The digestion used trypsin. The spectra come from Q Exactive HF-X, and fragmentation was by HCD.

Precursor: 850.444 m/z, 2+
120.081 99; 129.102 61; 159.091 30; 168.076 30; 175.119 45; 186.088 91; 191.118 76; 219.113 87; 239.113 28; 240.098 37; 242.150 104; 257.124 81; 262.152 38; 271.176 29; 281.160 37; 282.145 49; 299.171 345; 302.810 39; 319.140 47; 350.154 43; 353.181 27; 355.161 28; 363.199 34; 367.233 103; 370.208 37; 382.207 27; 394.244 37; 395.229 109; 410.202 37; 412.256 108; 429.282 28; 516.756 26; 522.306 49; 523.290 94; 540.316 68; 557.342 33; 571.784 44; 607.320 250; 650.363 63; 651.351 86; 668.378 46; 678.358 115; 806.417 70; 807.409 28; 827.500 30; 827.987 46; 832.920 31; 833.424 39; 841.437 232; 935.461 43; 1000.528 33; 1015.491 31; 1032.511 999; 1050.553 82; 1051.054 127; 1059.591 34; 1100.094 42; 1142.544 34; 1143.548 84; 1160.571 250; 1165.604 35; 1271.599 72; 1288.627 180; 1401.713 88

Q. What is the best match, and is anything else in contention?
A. QGLLQQPEQAPFTSR [0.99]

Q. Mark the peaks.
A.
175.119	y1
262.152	y2
363.199	y3
607.320	y5
678.358	y6
806.417	y7
935.461	y8
1032.511	y9
516.756	y9(2+)
1160.571	y10
1288.627	y11
1401.713	y12
186.088	b2
299.171	b3
412.256	b4
540.316	b5
668.378	b6
1015.491	y9-NH3
1143.548	y10-NH3
571.784	y10-H2O(2+)
1271.599	y11-NH3
168.076	b2-H2O
281.160	b3-H2O
282.145	b3-NH3
394.244	b4-H2O
395.229	b4-NH3
522.306	b5-H2O
523.290	b5-NH3
650.363	b6-H2O
651.351	b6-NH3
271.176	a3
841.437	parent-H2O(2+)
242.150	int(LQ)
257.124	int(QQ)
355.161	int(QPE)
370.208	int(LQQ)
120.081	imm F